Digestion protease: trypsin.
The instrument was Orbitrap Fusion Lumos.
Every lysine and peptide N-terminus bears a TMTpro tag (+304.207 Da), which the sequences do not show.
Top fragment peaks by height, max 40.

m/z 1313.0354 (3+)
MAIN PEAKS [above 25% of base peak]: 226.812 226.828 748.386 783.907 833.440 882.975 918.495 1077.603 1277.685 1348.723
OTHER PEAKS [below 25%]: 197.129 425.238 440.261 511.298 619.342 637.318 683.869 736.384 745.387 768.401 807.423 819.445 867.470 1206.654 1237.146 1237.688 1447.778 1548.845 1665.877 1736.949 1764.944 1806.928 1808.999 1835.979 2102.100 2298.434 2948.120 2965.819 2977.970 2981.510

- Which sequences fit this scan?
  VRYEQSVAEEAVVAPVVEETVAAEPIVQEAPAPR (very high)

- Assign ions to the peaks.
  * 197.129 = int(PV)
* 425.238 = y8-H2O²⁺
* 440.261 = y4
* 511.298 = y5
* 619.342 = b8²⁺
* 683.869 = b9²⁺
* 748.386 = b10²⁺
* 768.401 = y7
* 783.907 = b11²⁺
* 833.440 = b12²⁺
* 867.470 = y8
* 882.975 = b13²⁺
* 918.495 = b14²⁺
* 1077.603 = y10
* 1206.654 = y11
* 1237.146 = b20-NH3²⁺
* 1237.688 = b8
* 1277.685 = y12
* 1348.723 = y13
* 1447.778 = y14
* 1548.845 = y15
* 1665.877 = b12
* 1736.949 = a13
* 1764.944 = b13
* 1806.928 = y17
* 1835.979 = b14
* 2102.100 = y20

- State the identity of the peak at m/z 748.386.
  Assignment for m/z 748.386: b10²⁺, i.e. the first 10 residues (VRYEQSVAEE), charge 2+.

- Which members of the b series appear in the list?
  b8, b9, b10, b11, b12, b13 and b14.